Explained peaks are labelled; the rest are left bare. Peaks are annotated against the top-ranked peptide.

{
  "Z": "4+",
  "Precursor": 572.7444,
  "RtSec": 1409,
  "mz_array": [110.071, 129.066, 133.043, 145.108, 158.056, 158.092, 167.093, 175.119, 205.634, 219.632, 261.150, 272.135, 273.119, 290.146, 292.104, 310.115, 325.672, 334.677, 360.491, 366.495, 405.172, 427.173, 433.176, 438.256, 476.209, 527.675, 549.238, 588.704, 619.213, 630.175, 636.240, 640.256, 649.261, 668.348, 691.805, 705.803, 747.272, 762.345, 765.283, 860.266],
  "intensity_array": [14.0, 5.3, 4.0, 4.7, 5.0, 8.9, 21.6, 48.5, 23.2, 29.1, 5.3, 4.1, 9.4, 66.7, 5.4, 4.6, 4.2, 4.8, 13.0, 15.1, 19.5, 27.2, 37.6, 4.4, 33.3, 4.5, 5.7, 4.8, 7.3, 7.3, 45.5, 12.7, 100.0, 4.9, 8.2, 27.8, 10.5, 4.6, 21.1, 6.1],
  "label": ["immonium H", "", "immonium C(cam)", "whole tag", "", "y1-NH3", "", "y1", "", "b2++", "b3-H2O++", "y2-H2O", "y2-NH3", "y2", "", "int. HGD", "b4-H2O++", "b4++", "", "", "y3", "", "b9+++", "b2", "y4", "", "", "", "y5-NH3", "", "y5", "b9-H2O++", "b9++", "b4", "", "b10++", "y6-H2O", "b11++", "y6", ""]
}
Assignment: [+144.1021]-VH[+57.0215]TEC[+57.0215]C[+57.0215]HGDLLEC[+57.0215]ADDR
Estimated confidence: 75%

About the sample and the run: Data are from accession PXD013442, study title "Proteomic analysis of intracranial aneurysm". This sample is of Homo sapiens origin. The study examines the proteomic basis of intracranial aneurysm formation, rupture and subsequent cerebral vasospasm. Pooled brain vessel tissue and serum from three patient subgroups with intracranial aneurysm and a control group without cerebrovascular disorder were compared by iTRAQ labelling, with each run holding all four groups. Pooled tissue disrupted in liquid nitrogen, lysed in 0.5% SDS/100 mM TEAB, BCA assay; serum pooled and depleted with MARS-14 column; iTRAQ labelling; LC-MS/MS on LTQ Orbitrap. Sample details: material: brain vessel tissue; groups in itraq mix: control and three intracranial aneurysm subgroups (pooled). Digested with trypsin. The instrument in this experiment was LTQ Orbitrap; ions were fragmented by HCD.